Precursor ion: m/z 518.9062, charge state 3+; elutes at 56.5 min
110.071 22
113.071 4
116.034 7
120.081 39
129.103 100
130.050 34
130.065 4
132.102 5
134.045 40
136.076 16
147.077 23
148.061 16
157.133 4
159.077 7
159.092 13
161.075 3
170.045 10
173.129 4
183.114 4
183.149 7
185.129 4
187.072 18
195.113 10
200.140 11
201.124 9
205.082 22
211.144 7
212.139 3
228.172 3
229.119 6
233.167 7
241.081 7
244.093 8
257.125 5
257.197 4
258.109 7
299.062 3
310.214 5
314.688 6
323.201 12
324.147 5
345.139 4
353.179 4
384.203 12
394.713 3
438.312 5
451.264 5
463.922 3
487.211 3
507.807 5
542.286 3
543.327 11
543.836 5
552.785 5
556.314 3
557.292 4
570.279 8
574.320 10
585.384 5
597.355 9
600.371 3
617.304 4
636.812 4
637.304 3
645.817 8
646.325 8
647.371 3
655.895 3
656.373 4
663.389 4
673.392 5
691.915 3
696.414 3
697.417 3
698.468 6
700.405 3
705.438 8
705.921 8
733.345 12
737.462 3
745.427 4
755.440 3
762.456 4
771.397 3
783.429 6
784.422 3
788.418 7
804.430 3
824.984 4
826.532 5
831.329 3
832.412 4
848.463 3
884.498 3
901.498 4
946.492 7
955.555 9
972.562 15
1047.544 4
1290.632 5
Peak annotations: 110.071 is H immonium, 116.034 is y1-H2O, 120.081 is F immonium, 134.045 is y1, 136.076 is Y immonium, 159.092 is W immonium, 183.114 is b2-NH3, 200.140 is b2, 244.093 is internal GEG, 345.139 is internal TGEG, 487.211 is internal HWY, 552.785 is b9++, 597.355 is b5, 617.304 is b10++, 636.812 is b11-H2O++, 637.304 is b11-NH3++, 645.817 is b11++, 755.440 is a6, 783.429 is b6, 946.492 is b7, 1047.544 is b8, 1290.632 is b11
Call: KAFLHWYTGEGMD
ID confidence: 0.99
Modifications: none | Chemical formula: C72H99N17O20S | Calculated mass: 1553.6973 Da | Precursor error: -0.3 ppm | Intensity explained: 27% | Bond coverage: 9 of 12 | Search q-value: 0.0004 | Measured neutral mass: 1553.697 Da
Likely also present: KKTSEVDLAKPLVKFIQQ [z=4] - 147.077 is y1, 257.197 is b2, 574.320 is b5, 673.392 is b6, 762.456 is y6, 788.418 is b7, 901.498 is b8

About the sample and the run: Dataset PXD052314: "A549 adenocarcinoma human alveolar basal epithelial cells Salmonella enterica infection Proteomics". The study covers Escherichia coli and Homo sapiens. Experimental condition: strain: A549; material: cells. Digestion: none; peptides measured without protease treatment. Instrument: Orbitrap Exploris 480, HCD.